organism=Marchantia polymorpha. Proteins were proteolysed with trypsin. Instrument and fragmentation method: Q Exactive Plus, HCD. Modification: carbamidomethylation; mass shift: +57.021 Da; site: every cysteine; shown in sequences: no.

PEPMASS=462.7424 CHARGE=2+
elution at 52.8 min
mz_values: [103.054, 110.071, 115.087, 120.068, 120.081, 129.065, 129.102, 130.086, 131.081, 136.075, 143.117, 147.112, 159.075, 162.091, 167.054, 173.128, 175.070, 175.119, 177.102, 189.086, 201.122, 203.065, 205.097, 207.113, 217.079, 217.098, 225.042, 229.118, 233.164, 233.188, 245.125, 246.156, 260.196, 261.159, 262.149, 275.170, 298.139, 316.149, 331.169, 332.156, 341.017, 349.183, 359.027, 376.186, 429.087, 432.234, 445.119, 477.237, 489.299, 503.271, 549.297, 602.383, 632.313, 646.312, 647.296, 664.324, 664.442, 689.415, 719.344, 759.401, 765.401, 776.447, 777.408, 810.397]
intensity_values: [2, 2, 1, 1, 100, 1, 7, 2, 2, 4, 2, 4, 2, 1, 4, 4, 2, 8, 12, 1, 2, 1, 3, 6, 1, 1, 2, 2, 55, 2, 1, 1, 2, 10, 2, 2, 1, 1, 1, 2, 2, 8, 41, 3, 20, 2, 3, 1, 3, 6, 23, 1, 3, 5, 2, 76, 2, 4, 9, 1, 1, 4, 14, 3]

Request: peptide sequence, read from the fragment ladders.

In neutral form, the 2+ precursor at m/z 462.7424 has a mass of 923.470 Da.

y-ion series, C-terminus onward, starting at 19.018 (water plus a proton):
y1 175.119: +156.101 = R
y2 262.149: +87.030 = S
y3 349.183: +87.034 = S
y5 549.297: +200.114 = possibly L/I + S, or T + V
y6 664.324: +115.027 = D
y7 777.408: +113.084 = L/I
From the last y ion to the intact peptide (MH+): 147.07 = F

For the b series, read from the N-terminus and start from a proton (1.007):
b2 261.159: +260.152 = possibly F + L/I
b3 376.186: +115.027 = D

The steps fix FLD<gap 200.114>SSR, where a mass stands for residues that they leave open. Read L as L or I.

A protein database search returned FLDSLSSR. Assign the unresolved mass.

SL weighs 200.116, for the gap of 200.114.
The whole peptide comes to 923.471 Da, against 923.470 measured.

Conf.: almost certain, 99%
Assigned peaks: Imm-F 120.08, y6 664.32, a2 233.16, y5 549.30, y7 777.41, b2 261.16, y3 349.18, y1 175.12, y6-18 646.31, int SL-28 173.13, b3 376.19, int SL 201.12, y3-17 332.16, y2 262.15, int LD 229.12, int SS 175.07, y6-17 647.30, y7-18 759.40, int DS 203.07, int LDS-18 298.14, y2-17 245.13, int LDS 316.15, y3-18 331.17